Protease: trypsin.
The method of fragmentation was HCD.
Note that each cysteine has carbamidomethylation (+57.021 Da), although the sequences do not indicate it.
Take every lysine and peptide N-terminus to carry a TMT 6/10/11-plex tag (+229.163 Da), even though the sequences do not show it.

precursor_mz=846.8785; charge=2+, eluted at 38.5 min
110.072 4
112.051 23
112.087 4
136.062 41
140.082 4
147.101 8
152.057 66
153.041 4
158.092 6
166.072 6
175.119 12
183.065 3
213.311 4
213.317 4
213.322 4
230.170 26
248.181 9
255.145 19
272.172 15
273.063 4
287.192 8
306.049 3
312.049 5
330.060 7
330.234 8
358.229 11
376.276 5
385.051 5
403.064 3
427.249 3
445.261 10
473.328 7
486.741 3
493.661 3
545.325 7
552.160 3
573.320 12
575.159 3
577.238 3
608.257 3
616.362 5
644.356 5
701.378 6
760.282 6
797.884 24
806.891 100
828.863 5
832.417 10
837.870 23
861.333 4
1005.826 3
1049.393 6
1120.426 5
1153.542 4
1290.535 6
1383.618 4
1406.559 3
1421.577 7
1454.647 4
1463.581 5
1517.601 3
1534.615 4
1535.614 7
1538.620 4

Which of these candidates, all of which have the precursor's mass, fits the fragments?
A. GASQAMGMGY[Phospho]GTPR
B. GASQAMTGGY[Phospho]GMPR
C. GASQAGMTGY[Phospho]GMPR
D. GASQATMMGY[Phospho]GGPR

C, i.e. GASQAGMTGY[Phospho]GMPR. Count the b and y ions that match: 13 for A, 13 for B, 16 for C and 11 for D.

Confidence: secure
Labelled peaks:
230.170 → whole tag
797.884 → p-H3PO4^2
837.870 → p-H2O^2
255.145 → y(2)-NH3
272.172 → y(2)
573.320 → b(4)
175.119 → y(1)
358.229 → b(2)
445.261 → b(3)
832.417 → b(7)
330.234 → a(2)
287.192 → b(1)
545.325 → a(4)
1421.577 → b(12)
701.378 → b(6)
1290.535 → b(11)
1049.393 → y(9)
760.282 → y(6)
158.092 → y(1)-NH3
1120.426 → y(10)
644.356 → b(5)
616.362 → a(5)
861.333 → y(7)
112.087 → immonium R-NH3
1406.559 → y(13)
427.249 → b(3)-H2O